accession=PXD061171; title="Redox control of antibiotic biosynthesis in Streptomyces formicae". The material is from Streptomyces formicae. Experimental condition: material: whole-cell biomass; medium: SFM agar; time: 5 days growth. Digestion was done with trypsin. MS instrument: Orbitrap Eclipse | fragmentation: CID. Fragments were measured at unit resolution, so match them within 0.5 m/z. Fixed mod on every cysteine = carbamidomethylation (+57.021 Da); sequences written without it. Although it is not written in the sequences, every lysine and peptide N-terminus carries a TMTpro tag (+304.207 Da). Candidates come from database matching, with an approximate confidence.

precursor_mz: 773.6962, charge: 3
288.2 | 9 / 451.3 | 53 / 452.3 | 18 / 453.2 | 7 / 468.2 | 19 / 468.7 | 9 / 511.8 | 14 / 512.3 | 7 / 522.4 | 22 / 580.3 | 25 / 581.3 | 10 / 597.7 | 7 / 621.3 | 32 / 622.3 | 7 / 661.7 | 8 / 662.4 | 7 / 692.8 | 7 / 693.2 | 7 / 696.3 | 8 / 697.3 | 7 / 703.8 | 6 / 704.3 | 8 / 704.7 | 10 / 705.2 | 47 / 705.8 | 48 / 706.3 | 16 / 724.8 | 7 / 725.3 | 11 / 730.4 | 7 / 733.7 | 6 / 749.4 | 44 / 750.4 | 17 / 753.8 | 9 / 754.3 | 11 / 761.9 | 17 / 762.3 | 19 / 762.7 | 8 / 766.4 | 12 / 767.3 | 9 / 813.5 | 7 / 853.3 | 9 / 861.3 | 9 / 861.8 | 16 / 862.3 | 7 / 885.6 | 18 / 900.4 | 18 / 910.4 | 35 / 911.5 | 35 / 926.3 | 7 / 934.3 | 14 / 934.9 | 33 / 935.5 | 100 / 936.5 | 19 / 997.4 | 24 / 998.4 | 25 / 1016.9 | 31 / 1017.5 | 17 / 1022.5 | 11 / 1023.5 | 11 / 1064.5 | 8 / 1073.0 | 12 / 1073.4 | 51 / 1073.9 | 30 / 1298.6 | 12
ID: CGVQWSGDQSGSWEYIR [confident, 99%]
Calculated mass: 2318.0711 Da | Bond coverage: 14 of 16
Identified fragments: 288.2 = y2; 451.3 = y3; 580.3 = y4; 766.4 = y5; 853.3 = y6; 910.4 = y7; 997.4 = y8; 693.2 = y12++; 522.4 = b2; 621.3 = b3; 749.4 = b4; 935.5 = b5; 1022.5 = b6; 511.8 = b6++; 597.7 = b8++; 661.7 = b9++; 705.8 = b10++; 733.7 = b11++; 934.9 = b14++; 1016.9 = b15++; 1073.4 = b16++; 696.3 = b10-H2O++; 724.8 = b11-H2O++; 452.3 = y3 M+1; 581.3 = y4 M+1; 622.3 = b3 M+1; 750.4 = b4 M+1; 936.5 = b5 M+1